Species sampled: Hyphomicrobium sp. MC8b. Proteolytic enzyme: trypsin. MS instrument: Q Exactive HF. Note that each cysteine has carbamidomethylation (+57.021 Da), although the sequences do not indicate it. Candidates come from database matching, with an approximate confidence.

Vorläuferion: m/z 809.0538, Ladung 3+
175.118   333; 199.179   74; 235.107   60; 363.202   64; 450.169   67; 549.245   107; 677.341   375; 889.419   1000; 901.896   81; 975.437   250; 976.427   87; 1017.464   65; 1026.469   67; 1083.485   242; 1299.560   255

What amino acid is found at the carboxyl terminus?
The residue is arginine (R).

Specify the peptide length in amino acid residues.
The peptide is 21 residues long.

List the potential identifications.
KSFLFTSESVSEGHPDKVCDR
Probability correct: 0.99

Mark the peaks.
175.118 is y1+; 235.107 is int. SF; 363.202 is b3+; 450.169 is y3+; 549.245 is y4+; 677.341 is y5+; 889.419 is y7+; 901.896 is y16++; 975.437 is y17++; 1026.469 is y8+; 1083.485 is y9+; 1299.560 is y11+